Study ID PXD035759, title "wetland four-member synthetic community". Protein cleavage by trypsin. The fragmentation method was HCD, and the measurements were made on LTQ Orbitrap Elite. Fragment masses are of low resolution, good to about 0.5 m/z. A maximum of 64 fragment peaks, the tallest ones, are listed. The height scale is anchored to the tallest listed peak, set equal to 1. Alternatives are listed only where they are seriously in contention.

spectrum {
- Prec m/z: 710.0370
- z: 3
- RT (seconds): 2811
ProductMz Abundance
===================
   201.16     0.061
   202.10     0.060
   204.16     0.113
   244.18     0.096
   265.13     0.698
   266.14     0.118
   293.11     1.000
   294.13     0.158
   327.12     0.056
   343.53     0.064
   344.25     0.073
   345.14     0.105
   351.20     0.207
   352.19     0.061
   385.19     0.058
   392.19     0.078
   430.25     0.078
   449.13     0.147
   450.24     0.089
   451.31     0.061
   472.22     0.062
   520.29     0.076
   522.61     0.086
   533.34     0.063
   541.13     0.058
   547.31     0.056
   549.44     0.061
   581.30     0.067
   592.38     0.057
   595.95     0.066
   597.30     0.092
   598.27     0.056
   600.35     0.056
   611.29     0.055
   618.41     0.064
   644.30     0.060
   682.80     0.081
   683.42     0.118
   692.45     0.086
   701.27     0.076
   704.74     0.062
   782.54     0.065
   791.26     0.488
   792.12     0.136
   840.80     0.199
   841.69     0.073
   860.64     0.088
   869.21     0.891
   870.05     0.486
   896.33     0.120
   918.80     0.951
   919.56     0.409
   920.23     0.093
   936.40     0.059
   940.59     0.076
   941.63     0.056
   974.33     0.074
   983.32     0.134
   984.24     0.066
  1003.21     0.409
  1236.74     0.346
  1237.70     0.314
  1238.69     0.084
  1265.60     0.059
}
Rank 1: YEVGVTDKPAQTELFVFGK
Chance of being right: 0.99
Chemical formula: C99H150N22O30; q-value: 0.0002; Protein: GerMN domain-containing protein (Ccel_2216, B8I4Q4); Taxon: Ruminiclostridium cellulolyticum; Observed mass: 2127.089 Da; Residues the ladder does not order: T6-D7, P9-Q11, T12-L14, G18-K19
Ion assignments: 204.16: y2, 351.20: y3, 450.24: y4, 597.30: y5, 940.59: y8, 1236.74: y11, 682.80: y12++, 791.26: y14++, 840.80: y15++, 869.21: y16++, 918.80: y17++, 983.32: y18++, 293.11: b2, 392.19: b3, 449.13: b4, 692.45: y6-H2O, 265.13: a2, 520.29: a5, 352.19: y3 isotope, 941.63: y8 isotope, 1237.70: y11 isotope